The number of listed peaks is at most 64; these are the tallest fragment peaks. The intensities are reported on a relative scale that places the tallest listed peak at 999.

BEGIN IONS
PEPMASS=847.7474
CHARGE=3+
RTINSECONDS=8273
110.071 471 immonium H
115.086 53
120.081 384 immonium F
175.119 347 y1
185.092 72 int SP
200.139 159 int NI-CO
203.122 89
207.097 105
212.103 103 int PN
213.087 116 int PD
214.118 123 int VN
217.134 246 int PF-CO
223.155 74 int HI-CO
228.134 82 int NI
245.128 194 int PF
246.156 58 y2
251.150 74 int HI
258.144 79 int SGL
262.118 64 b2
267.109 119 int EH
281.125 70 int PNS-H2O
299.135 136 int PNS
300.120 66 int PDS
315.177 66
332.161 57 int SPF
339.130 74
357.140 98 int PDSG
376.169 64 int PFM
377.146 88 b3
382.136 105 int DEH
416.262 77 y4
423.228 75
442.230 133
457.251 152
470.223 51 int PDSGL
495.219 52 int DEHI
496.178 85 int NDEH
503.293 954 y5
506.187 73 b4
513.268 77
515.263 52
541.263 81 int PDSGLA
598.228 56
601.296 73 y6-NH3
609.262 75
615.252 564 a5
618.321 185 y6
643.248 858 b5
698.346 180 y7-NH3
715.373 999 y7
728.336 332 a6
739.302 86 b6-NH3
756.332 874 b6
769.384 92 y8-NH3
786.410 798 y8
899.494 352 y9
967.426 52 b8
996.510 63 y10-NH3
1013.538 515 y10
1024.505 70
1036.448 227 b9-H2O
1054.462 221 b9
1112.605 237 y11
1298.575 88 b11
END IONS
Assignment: FNDEHIPNSPFMVNIAPDSGLAR
Posterior probability: 0.99
Molecular formula: C112H169N31O35S
Theoretical neutral mass: 2540.2118 Da
Cleavages seen: 18 of 22
Taxon: Mytilus galloprovincialis
Order not shown by the fragments: F1-N2, P7-N8, P10-F11, G20-L21

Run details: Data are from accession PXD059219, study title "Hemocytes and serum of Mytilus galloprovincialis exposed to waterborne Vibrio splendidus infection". Sample organism: Mytilus galloprovincialis. The proteins were cleaved with trypsin. The spectra were recorded on LTQ Orbitrap Elite.